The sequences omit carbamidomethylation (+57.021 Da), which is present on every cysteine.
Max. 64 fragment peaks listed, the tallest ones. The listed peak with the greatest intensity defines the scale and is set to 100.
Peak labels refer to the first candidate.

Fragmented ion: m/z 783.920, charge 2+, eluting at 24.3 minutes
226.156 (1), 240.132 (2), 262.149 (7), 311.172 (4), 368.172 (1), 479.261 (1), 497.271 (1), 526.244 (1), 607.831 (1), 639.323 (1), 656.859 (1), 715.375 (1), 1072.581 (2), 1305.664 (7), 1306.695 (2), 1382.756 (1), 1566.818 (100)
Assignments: y2 +SR (262.149) | y7 (715.375) | b3 +VHM (368.172) | b5 +AS (526.244) | b6 +I (639.323) | b13 (1305.664)
Best candidate: VHMASIGRPLAGDSR (very likely)
PTMs: none
Formula: C65H111N23O20S
Calculated mass: 1565.8096 Da
Intensity explained: 14%
Backbone bonds with an ion: 5 of 14
Protein: Ribosomal large subunit pseudouridine synthase C (CCNA_01343, A0A0H3C7P0)
Precursor neutral mass: 1565.825 Da
Residues the ladder does not order: V1-M3, A4-S5, G7-R8, P9-D13, S14-R15

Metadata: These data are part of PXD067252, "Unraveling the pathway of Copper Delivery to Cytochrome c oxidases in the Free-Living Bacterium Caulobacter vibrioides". The specimen is from Caulobacter vibrioides NA1000. The proteins had been digested by trypsin. MS used: timsTOF Pro.